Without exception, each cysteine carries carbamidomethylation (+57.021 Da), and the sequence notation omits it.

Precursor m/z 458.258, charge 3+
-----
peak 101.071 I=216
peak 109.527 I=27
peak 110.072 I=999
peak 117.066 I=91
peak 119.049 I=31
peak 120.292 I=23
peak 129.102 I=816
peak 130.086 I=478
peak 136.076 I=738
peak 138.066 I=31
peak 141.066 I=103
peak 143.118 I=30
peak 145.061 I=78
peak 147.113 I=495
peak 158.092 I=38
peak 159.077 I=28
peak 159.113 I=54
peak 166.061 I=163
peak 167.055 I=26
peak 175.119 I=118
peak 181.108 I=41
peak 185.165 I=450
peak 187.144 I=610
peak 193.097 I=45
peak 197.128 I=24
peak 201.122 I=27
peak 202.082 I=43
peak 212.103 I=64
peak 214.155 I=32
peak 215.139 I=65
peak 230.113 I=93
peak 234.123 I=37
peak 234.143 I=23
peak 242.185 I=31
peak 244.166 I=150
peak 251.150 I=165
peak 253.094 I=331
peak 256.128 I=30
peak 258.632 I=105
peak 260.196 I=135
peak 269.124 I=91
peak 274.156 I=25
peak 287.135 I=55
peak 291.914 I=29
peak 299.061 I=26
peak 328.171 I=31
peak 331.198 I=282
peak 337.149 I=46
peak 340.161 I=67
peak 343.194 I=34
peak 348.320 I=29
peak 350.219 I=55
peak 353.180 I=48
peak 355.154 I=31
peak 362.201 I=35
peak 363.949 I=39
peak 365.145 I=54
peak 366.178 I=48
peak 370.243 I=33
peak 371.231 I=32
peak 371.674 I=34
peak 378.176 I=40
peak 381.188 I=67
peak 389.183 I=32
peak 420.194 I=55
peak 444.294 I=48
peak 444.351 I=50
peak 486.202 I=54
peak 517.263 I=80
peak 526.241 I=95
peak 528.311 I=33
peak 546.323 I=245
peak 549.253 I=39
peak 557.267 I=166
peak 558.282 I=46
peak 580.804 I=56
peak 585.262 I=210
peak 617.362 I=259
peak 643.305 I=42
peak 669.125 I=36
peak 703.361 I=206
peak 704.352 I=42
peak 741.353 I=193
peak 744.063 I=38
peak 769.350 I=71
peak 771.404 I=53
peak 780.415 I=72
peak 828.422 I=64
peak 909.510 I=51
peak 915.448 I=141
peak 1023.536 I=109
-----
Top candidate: VLHDKYAGTQIK [good, 95%]
Share of listed intensity explained: 52%
Bond coverage: 7 of 11
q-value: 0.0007
Measured neutral mass: 1371.752 Da
Order not shown by the fragments: V1-L2, D4-K5, G8-Q10
Marked peaks:
imm(Q): 101.071
imm(H): 110.072
y1-H2O: 129.102
y1-NH3: 130.086
imm(Y): 136.076
y1: 147.113
a2: 185.165
AGT-H2O internal: 212.103
AGT internal: 230.113
y2-H2O: 242.185
y2: 260.196
GTQ-H2O internal: 269.124
GTQ internal: 287.135
TQI internal: 343.194
b3: 350.219
LHD internal: 366.178
y3-H2O: 370.243
y3-NH3: 371.231
HDK internal: 381.188
y5-H2O: 528.311
y5: 546.323
y10^2: 580.804
y6: 617.362
y7: 780.415
y9: 1023.536

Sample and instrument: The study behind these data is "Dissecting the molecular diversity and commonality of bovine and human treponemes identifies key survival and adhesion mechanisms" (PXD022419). Experimental condition: material: cell pellet. Protease: trypsin. The peptides were measured on Q Exactive.